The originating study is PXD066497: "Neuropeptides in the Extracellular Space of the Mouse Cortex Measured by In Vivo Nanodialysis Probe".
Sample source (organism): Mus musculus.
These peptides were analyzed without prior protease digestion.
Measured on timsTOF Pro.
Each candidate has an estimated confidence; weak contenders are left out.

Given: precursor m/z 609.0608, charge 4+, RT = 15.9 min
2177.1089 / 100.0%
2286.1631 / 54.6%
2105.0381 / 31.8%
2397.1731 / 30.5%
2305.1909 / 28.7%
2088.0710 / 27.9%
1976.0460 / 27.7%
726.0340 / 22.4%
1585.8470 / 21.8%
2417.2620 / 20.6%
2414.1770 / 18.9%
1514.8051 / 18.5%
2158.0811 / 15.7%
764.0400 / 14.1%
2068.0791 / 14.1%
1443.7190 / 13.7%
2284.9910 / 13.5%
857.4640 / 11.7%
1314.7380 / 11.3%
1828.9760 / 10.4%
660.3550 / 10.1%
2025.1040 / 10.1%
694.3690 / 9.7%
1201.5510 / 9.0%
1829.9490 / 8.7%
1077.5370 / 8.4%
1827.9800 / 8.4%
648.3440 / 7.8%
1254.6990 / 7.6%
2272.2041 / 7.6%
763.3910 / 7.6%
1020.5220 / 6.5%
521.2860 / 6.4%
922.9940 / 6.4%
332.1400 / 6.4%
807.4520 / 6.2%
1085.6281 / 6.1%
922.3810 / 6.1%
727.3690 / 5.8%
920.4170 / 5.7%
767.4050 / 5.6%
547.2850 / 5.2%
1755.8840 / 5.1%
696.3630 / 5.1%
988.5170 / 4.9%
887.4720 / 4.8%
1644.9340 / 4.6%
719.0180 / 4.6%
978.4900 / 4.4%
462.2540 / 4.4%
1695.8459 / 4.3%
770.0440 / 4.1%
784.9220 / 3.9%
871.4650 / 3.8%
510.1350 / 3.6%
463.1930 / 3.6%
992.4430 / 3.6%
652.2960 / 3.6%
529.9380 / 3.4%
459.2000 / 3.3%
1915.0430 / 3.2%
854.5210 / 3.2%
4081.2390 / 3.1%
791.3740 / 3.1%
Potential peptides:
1. (+42.01)-SQAEFDKAAEEVKRLKTQPTD | fairly high
Modifications: acetylation on the N-terminus
Elemental formula: C104H169N29O38
Error: -1.7 ppm
Explained intensity: 37%
Bonds covered: 10 of 20
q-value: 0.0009
Source protein: Acyl-CoA-binding protein (Dbi, P31786)
Neutral mass: 2432.214 Da
Stretches of unproven order: S1-Q2, A9-E10, E11-Q18, P19-T20
Fragment assignments: 332.1400 -> y3, 726.0340 -> y19(3+), 767.4050 -> b20(3+), 784.9220 -> y14-NH3(2+), 857.4640 -> y15(2+), 978.4900 -> b17-H2O(2+), 988.5170 -> y17(2+), 1314.7380 -> y11, 1514.8051 -> y13, 1585.8470 -> y14, 1828.9760 -> y16, 1976.0460 -> y17, 2088.0710 -> y18-NH3, 2105.0381 -> y18, 2158.0811 -> y19-H2O, 2286.1631 -> y20-H2O